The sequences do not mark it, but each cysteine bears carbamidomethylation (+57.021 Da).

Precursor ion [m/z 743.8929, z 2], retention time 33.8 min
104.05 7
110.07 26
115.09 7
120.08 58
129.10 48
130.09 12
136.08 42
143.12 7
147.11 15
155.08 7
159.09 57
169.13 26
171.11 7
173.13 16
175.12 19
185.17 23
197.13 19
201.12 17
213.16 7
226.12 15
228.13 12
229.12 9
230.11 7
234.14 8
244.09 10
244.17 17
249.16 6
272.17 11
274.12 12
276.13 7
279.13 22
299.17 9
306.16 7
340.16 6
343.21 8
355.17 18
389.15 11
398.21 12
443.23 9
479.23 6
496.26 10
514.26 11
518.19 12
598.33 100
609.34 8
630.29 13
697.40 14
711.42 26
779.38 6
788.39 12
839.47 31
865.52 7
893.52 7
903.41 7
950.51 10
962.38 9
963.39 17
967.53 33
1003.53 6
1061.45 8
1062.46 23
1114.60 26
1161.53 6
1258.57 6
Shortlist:
* VSWFQQLPGTAPR | very high
Elemental formula: C69H103N19O18
Error: -1.1 ppm
Cleavages seen: 8 of 12
Neutral mass: 1485.771 Da
Specificity: one end was not made by the enzyme
Ion assignments:
175.12 → y1
272.17 → y2
343.21 → y3
598.33 → y6
711.42 → y7
839.47 → y8
967.53 → y9
1114.60 → y10
950.51 → y9-NH3
355.17 → b3-H2O
230.11 → int GTA
120.08 → imm F
159.09 → imm W

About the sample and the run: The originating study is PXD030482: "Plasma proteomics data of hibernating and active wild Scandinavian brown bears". The sample was taken from Ursus arctos arctos. Conditions of this sample: material: blood plasma (EDTA); extract: 50K MWCO filter permeate. Enzyme: trypsin. Instrument used: Q Exactive HF. Fragmentation used: HCD.